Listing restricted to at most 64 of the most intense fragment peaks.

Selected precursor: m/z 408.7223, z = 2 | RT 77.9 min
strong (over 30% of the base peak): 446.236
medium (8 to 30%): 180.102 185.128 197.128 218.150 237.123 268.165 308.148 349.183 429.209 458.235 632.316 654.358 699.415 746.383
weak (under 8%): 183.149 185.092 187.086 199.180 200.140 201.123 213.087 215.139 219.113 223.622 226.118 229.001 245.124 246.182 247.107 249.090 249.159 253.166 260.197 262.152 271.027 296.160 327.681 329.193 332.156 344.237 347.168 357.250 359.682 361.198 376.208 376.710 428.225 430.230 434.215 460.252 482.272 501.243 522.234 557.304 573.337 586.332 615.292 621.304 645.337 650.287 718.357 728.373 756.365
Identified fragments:
262.152,y2 +SR
349.183,y3 +S
446.236,y4 +P
223.622,y4^2+
632.316,y5 +W
185.128,b2 +AL
245.124,y2-NH3
332.156,y3-NH3
428.225,y4-H2O
429.209,y4-NH3
615.292,y5-NH3
308.148,y5-NH3^2+
728.373,y6-NH3
185.092,PS internal
Best candidate: ALWPSSR
Match probability: 98%
Mods: none | Formula: C37H57N11O10 | Monoisotopic mass: 815.4290 Da | Intensity explained: 43% | Cleavages seen: 4 of 6 | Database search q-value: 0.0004 | Protein: coproporphyrin ferrochelatase (CT0763, Q8KEC6) | Position in protein: 28-34 | Taxon: Chlorobaculum tepidum | Precursor neutral mass: 815.430 Da | Order taken from the database: A1-L2, S6-R7

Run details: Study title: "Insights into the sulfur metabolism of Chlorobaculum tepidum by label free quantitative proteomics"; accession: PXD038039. Biological source: Chlorobaculum tepidum TLS. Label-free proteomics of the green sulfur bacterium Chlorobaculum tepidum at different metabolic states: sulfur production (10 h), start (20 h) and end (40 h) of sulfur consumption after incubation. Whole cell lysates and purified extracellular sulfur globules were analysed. The sample: material: whole cell lysate; time: 40 hours post incubation. Proteolysis: trypsin. For these spectra the fragmentation method was HCD.